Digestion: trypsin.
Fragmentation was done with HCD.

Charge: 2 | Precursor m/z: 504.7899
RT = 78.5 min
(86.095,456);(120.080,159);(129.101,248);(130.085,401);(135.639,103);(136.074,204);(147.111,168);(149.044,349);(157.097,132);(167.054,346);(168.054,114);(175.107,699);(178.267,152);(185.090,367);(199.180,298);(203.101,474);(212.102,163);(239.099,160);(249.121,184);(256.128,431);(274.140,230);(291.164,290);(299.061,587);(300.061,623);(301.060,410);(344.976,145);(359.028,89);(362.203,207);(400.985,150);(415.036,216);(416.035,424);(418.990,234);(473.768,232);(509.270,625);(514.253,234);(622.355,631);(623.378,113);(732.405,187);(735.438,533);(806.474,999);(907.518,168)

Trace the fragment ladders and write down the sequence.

The precursor sits at m/z 504.7899 with charge 2+, so the neutral mass is 1007.565 Da.

y series, read from the C-terminus, starting from water plus a proton (19.018):
y1 147.111: +128.093 = K
y3 291.164: +144.053 = a gap, perhaps G + S
y4 362.203: +71.039 = A
y5 509.270: +147.067 = F
y6 622.355: +113.085 = L/I
y7 735.438: +113.083 = L/I
y8 806.474: +71.036 = A
y9 907.518: +101.044 = T
From the end of the y ladder to the whole peptide (MH+): 101.05 = T

b series read N-terminus first; origin at a proton (1.007):
b2 203.101: +202.094 = a gap, perhaps A + M, or C + V, or T + T
b3 274.140: +71.039 = A

So far the sequence reads TTALLFA<gap 144.053>K, with masses in place of the unread parts. Each L may be isoleucine.

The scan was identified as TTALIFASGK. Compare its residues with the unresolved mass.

144.053 Da is SG, whose residues add up to 144.053.
The peptide's calculated mass is 1007.565 Da.

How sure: 99%
Fragment assignments:
ion	m/z
y1	147.111
y3	291.164
y4	362.203
y5	509.270
y6	622.355
y7	735.438
y8	806.474
y9	907.518
b2	203.101
b3	274.140
y1-18	129.101
y1-17	130.085
b2-18	185.090
b3-18	256.128
a2	175.107
imm(L/I)	86.095
imm(F)	120.080